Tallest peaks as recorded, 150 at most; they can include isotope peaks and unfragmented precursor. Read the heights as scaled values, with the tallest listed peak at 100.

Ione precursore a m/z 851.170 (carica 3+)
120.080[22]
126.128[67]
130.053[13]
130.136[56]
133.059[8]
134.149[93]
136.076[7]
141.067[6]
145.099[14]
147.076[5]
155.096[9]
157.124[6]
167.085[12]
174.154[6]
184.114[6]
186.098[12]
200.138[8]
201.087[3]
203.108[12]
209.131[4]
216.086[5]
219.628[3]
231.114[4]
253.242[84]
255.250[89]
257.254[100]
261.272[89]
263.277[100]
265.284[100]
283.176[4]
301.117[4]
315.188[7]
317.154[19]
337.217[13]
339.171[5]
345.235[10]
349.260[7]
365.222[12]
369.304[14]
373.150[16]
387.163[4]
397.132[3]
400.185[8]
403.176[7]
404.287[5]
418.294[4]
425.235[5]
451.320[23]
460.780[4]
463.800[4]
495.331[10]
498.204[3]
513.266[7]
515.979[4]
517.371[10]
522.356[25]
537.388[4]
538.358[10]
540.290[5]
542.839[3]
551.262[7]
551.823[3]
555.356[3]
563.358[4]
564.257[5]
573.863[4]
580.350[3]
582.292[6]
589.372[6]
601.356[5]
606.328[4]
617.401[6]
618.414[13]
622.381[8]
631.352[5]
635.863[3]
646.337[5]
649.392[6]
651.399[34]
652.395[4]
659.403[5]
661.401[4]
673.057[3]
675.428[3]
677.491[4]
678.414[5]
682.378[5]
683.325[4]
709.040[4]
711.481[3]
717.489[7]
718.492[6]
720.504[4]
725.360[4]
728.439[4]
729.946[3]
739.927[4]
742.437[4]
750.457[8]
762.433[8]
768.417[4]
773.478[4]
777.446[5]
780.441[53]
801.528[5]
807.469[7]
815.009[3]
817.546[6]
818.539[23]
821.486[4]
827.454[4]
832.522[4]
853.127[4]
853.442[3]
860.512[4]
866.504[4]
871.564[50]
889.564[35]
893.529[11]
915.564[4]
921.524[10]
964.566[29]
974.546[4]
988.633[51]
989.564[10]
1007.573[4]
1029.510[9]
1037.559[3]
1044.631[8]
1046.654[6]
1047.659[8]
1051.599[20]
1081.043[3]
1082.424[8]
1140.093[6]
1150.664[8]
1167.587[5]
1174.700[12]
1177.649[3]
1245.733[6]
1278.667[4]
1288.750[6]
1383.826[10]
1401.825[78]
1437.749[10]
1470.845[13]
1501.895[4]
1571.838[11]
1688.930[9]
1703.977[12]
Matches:
  (tmtpro)-VLTVTAVGENLVSALEEAK(tmtpro) (confidence 99%)
Modified residues: a TMTpro tag on the N-terminus and a TMTpro tag on K19; Monoisotopic mass: 2550.4766 Da; Matched intensity: 37%; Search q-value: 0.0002; Order taken from the database: G8-E9
Annotated peaks: 126.128 is reporter ion, 130.136 is reporter ion, 134.149 is reporter ion, 301.117 is int(GEN), 400.185 is int(VGEN), 404.287 is b1, 451.320 is y1, 517.371 is b2, 522.356 is y2, 618.414 is b3, 651.399 is y3, 717.489 is b4, 718.492 is b4 iso1, 762.433 is y4-H2O, 780.441 is y4, 818.539 is b5, 871.564 is b6-H2O, 889.564 is b6, 893.529 is y5, 964.566 is y6, 988.633 is b7, 1051.599 is y7, 1150.664 is y8, 1174.700 is b9, 1245.733 is y9-H2O, 1288.750 is b10, 1383.826 is b11-H2O, 1401.825 is b11

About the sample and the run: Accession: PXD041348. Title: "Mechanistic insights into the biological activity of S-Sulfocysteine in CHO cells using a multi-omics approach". The sample derives from Cricetulus griseus. The sample: run type: fraction series; strain: CHO-K1 GS; material: cells; extract: tryptic peptides, high pH reversed-phase fraction; fraction: fraction 4. The peptides come from proteins digested with trypsin. Data were collected on timsTOF Pro.